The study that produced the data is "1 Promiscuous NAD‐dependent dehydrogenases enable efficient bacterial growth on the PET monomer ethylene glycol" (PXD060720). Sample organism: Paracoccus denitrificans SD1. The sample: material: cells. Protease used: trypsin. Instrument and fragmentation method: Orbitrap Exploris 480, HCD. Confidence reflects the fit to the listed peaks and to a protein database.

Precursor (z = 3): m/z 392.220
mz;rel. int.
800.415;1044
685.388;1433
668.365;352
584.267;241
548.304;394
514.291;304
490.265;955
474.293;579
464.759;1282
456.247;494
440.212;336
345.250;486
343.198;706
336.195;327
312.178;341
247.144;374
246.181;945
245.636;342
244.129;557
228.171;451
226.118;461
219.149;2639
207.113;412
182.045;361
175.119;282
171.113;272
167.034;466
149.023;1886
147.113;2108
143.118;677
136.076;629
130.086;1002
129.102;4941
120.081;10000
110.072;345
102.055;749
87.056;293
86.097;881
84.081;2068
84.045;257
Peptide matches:
1) FVKDPNEVVK 0.99
Molecular formula: C54H87N13O16; Theoretical neutral mass: 1173.6394 Da; Intensity explained: 81%; Cleavages seen: 8 of 9; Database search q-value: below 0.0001; Organism: Paracoccus denitrificans; Observed mass: 1173.638 Da; Order not fixed by the main ion series: P5-N6
Fragment matches: 147.11 = y_1+ +K | 246.18 = y_2+ +V | 345.25 = y_3+ +V | 474.29 = y_4+ +E | 685.39 = y_6+ +PN | 343.20 = y_6++ | 800.42 = y_7+ +D | 464.76 = y_8++ +K | 514.29 = y_9++ +V | 247.14 = b_2+ +FV | 490.27 = b_4+ +KD | 245.64 = b_4++ | 129.10 = y_1-H2O+ | 130.09 = y_1-NH3+ | 228.17 = y_2-H2O+ | 668.37 = y_6-NH3+ | 456.25 = y_8-NH3++ | 219.15 = a_2+ | 244.13 = int(KD) | 440.21 = int(PNEV) | 84.05 = E-H2O immonium | 84.08 = K-NH3 immonium | 87.06 = N immonium | 102.06 = E immonium | 120.08 = F immonium